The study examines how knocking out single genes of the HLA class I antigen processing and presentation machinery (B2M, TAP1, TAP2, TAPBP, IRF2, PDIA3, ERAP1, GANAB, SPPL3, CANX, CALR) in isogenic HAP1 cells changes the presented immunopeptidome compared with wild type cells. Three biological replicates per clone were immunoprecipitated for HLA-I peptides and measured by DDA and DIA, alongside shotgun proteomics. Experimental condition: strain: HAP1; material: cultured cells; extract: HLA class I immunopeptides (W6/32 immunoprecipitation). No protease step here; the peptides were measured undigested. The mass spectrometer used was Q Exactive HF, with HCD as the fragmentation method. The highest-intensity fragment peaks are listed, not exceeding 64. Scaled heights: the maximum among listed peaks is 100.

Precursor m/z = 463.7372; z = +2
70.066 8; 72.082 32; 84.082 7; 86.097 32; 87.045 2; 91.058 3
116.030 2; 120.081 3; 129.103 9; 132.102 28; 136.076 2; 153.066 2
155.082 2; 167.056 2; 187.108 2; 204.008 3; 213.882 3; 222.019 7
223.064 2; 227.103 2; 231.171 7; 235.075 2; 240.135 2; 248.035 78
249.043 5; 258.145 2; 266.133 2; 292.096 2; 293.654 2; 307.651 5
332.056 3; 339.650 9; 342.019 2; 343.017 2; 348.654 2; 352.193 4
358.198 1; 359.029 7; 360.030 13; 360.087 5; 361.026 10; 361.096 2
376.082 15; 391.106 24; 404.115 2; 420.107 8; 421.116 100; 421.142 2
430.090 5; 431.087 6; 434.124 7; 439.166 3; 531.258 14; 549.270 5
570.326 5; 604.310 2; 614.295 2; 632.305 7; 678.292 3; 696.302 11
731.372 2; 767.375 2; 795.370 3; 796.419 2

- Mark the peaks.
  132.102: y1
231.171: y2
258.145: b2
549.270: b5
696.302: b6
348.654: b6++
795.370: b7
240.135: b2-H2O
531.258: b5-H2O
266.133: b5-H2O++
632.305: b6-CH4SO
678.292: b6-H2O
339.650: b6-H2O++
731.372: b7-CH4SO
767.375: a7
292.096: internal GSM[Oxidation]
439.166: internal FGSM[Oxidation]
72.082: immonium V
84.082: immonium K-NH3
86.097: immonium L/I
120.081: immonium F

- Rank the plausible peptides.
  KEFGSM[Oxidation]VL (strong)

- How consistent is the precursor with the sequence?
  The error is +2.1 ppm relative to the theoretical m/z of 463.7362.

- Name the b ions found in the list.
  b2, b5, b6 and b7.